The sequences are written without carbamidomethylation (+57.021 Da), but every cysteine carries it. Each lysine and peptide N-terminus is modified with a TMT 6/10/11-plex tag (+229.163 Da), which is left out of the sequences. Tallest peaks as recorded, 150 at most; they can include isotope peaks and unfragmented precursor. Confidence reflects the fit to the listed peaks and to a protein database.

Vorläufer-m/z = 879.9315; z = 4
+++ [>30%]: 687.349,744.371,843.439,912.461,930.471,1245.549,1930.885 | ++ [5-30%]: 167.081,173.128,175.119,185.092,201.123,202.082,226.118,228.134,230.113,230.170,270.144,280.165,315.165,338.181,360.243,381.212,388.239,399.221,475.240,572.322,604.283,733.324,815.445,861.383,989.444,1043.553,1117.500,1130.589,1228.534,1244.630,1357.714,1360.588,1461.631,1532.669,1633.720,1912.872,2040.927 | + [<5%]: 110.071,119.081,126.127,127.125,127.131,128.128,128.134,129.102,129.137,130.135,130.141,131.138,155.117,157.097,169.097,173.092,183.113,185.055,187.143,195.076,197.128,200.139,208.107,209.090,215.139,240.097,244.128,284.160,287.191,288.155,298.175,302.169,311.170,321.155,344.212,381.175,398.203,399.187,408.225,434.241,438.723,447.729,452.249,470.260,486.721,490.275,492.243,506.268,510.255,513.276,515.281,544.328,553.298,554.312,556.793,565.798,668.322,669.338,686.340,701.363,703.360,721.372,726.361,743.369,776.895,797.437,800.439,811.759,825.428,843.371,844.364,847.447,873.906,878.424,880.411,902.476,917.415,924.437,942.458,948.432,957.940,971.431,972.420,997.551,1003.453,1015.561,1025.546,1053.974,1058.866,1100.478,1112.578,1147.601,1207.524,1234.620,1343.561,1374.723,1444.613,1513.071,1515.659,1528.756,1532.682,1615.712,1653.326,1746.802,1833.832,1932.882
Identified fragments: 175.12 = y1 +R | 338.18 = y2 +Y | 475.24 = y3 +H | 604.28 = y4 +E | 733.32 = y5 +E | 861.38 = y6 +Q | 989.44 = y7 +Q | 1117.50 = y8 +Q | 1245.55 = y9 +Q | 1360.59 = y10 +D | 1461.63 = y11 +T | 1532.67 = y12 +A | 1633.72 = y13 +T | 1746.80 = y14 +L | 873.91 = y14^2 | 1833.83 = y15 +S | 917.42 = y15^2 | 1930.89 = y16 +P | 287.19 = b1 +G | 388.24 = b2 +T | 572.32 = b4 +PS | 687.35 = b5 +D | 744.37 = b6 +G | 843.44 = b7 +V | 930.47 = b8 +S | 1043.55 = b9 +L | 1130.59 = b10 +S | 1244.63 = b11 +N | 1357.71 = b12 +L | 321.16 = y2-NH3 | 843.37 = y6-H2O | 844.36 = y6-NH3 | 971.43 = y7-H2O | 972.42 = y7-NH3 | 1100.48 = y8-NH3 | 1228.53 = y9-NH3 | 1343.56 = y10-NH3 | 1444.61 = y11-NH3 | 1615.71 = y13-H2O | 1912.87 = y16-H2O | 2040.93 = y17-H2O | 554.31 = b4-H2O | 669.34 = b5-H2O | 726.36 = b6-H2O | 825.43 = b7-H2O | 912.46 = b8-H2O | 1025.55 = b9-H2O | 1112.58 = b10-H2O | 360.24 = a2 | 544.33 = a4 | 815.45 = a7 | 902.48 = a8 | 1015.56 = a9 | 129.10 = GV-CO internal | 157.10 = GV internal | 167.08 = PS-H2O internal | 173.09 = TA internal | 173.13 = SL-CO internal | 183.11 = SL-H2O internal | 185.09 = PS internal | 187.14 = LT-CO internal | 197.13 = LT-H2O internal | 200.14 = NL-CO internal | 201.12 = SL internal | 202.08 = SN internal | 215.14 = LT internal | 226.12 = QP internal | 228.13 = NL internal | 230.11 = TQ internal | 244.13 = GVS internal | 270.14 = SLS-H2O internal | 280.17 = PSL-H2O internal | 284.16 = SLT-H2O internal | 288.16 = SLS internal | 298.18 = PSL internal | 302.17 = SLT internal | 315.17 = LSN internal | 399.22 = PSLT internal | 470.26 = PSLTA internal | 110.07 = Imm-H | 230.17 = whole tag | 126.13 = reporter | 127.13 = reporter | 127.13 = reporter | 128.13 = reporter | 128.13 = reporter | 129.14 = reporter | 130.14 = reporter | 130.14 = reporter | 131.14 = reporter
First choice: GTPSDGVSLSNLTQPSLTATDQQQQEEHYR
How sure: 99%
PTMs: only the fixed ones
Theoretical neutral mass: 3515.6967 Da
Matched intensity: 89%
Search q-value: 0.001

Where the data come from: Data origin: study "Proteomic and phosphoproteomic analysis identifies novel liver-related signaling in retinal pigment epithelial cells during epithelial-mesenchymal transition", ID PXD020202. Species sampled: Homo sapiens. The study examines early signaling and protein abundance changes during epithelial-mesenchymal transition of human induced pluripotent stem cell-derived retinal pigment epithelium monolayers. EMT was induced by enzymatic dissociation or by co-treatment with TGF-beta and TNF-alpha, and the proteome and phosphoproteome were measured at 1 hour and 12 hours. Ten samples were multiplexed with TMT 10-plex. Experimental condition: strain: hiPSC-derived retinal pigment epithelium (from IMR-90 fibroblast iPSCs); material: cells. Proteins were cut into peptides with trypsin. Source instrument: Q Exactive. The peak lists were processed by MaxQuant, which moves fragments of known charge to their 1+ m/z.